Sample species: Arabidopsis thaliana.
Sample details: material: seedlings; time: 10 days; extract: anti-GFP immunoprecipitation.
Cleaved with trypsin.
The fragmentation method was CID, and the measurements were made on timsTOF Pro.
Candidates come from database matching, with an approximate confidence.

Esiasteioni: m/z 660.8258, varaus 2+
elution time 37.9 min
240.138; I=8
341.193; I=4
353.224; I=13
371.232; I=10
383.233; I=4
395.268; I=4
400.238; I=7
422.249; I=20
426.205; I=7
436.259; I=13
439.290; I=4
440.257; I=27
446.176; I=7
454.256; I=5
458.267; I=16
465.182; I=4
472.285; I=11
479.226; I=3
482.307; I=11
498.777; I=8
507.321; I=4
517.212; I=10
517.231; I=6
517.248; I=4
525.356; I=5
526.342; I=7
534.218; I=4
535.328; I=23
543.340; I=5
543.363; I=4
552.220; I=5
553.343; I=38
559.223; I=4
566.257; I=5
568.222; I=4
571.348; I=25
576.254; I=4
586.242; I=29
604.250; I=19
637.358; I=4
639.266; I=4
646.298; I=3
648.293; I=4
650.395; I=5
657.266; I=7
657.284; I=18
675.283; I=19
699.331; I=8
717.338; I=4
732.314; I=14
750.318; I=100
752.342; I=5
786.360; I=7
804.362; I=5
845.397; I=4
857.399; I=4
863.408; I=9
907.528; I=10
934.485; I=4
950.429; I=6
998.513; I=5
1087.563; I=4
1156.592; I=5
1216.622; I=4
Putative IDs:
- VASISLPTSC[Carbamidomethyl]ASAG: 0.90
Molecular formula: C54H93N15O21S | Precursor error: -1.6 ppm | Share of listed intensity explained: 51% | From protein: Serine protease 1 (PRSS1, P00760) | Taxon: Bos taurus | Precursor neutral mass: 1319.637 Da | Termini: one end was not made by the enzyme
Matched peaks:
| m/z | ion |
|---|---|
| 240.138 | b3-18 |
| 353.224 | b4-18 |
| 371.232 | b4 |
| 440.257 | b5-18 |
| 446.176 | internal-PTSC[Carbamidomethyl] |
| 458.267 | b5 |
| 465.182 | y5 |
| 517.212 | internal-PTSC[Carbamidomethyl]A |
| 552.220 | y6 |
| 553.343 | b6-18 |
| 571.348 | b6 |
| 604.250 | internal-PTSC[Carbamidomethyl]AS |
| 650.395 | b7-18 |
| 732.314 | y8-18 |
| 750.318 | y8 |
| 845.397 | y9-18 |
| 863.408 | y9 |
| 950.429 | y10 |
| 998.513 | b10-18 |
| 1087.563 | b11 |
| 1156.592 | b12-18 |